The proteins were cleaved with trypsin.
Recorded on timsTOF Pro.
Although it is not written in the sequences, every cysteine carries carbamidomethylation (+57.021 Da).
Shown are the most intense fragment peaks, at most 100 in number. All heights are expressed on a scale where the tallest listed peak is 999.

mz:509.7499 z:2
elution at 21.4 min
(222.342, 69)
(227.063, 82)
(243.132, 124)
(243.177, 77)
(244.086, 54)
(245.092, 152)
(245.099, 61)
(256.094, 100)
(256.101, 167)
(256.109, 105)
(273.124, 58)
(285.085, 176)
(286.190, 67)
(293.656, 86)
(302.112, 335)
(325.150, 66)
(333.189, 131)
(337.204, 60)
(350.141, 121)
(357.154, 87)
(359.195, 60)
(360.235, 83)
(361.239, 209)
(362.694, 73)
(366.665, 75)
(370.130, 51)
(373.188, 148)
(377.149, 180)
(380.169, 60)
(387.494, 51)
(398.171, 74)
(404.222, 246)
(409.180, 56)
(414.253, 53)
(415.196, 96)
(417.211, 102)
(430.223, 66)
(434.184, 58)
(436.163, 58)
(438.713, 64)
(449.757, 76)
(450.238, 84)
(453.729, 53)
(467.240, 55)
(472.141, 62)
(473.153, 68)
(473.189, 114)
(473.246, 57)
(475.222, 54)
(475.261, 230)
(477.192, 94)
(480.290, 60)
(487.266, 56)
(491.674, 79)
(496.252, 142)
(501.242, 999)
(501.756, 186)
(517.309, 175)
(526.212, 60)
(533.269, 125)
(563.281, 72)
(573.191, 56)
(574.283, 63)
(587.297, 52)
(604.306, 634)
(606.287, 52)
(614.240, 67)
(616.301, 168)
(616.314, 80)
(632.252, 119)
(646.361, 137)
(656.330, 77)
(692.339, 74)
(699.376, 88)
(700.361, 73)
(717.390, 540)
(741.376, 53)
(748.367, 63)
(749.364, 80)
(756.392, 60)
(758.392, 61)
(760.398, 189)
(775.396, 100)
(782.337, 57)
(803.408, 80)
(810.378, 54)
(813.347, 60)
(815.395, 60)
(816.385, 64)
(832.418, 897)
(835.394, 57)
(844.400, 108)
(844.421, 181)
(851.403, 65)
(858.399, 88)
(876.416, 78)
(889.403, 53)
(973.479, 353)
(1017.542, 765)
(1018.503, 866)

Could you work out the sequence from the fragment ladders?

The precursor appears at m/z 509.7499 with charge 2+; its neutral mass is 1017.485 Da.

The y-ion series, read from the C-terminus, with a start of 19.018 (water plus a proton):
y(n) 360.235: +341.217 = a gap (residues unknown)
y(n) 475.261: +115.026 = D
y(n) 604.306: +129.045 = E
y(n) 717.390: +113.084 = L/I
y(n) 832.418: +115.028 = D
MH+ - last y ion: 186.07 = W

b series from the N-terminal end, starting value H+ (1.007):
b2 302.112: +301.105 = a gap consistent with D + W
b3 415.196: +113.084 = L/I
b(n) 844.400: +429.204 = a gap (residues unknown)
End of the b ladder to MH+ - H2O: 156.08 = R

The complement of y 360.235 lies 185.14 from b 844.400: a gap consistent with G + K

From these steps alone: WDLED(185.14 Da)R. Mass does not tell L from I, so L stands for either.

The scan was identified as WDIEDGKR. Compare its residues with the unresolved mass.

Gap 185.14 -> GK (185.116)
Peptide mass: 1017.488 Da (calculated).

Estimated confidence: 99%
Fragment annotation: y3 = 360.235; y4 = 475.261; y5 = 604.306; y6 = 717.390; y6^2 = 359.195; y7 = 832.418; b2 = 302.112; b3 = 415.196; b7 = 844.400; y2-NH3 = 286.190; y5-H2O^2 = 293.656; y6-H2O = 699.376; y6-NH3 = 700.361; y7-NH3 = 815.395; a7 = 816.385; precursor-NH3^2 = 501.242; internal-DIED = 473.189